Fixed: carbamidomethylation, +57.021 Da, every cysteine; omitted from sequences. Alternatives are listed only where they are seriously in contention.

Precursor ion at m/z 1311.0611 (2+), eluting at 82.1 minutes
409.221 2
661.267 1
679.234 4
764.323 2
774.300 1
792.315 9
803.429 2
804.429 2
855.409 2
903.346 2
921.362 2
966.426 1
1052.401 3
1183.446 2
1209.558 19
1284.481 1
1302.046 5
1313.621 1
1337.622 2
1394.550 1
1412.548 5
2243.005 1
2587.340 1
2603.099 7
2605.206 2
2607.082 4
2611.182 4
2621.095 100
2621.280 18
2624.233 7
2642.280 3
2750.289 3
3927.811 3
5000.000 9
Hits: {"MCSWNIEMMTQPQESMDLAYR": "99%"}
Monoisotopic mass: 2620.0889 Da
Mass error: +7.2 ppm
Explained intensity: 72%
Bonds covered: 10 of 20
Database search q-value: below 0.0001
Order taken from the database: M1-S3, W4-N5, P12-E14, S15-L18, A19-R21
Interpreted peaks:
409.221  y3
679.234  b5
764.323  a6
774.300  b6-H2O
792.315  b6
855.409  y7
903.346  b7-H2O
921.362  b7
966.426  y8-H2O
1052.401  b8
1183.446  b9
1209.558  y10
1284.481  b10
1302.046  parent-H2O²⁺
1337.622  y11
1394.550  b11-H2O
1412.548  b11
2243.005  y18
2621.095  parent

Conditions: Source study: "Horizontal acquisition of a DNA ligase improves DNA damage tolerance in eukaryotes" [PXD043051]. Sample: Adineta vaga. Conditions of this sample: material: whole animal soluble protein extract. Protease for the digest: trypsin. The measurements were made on timsTOF Pro.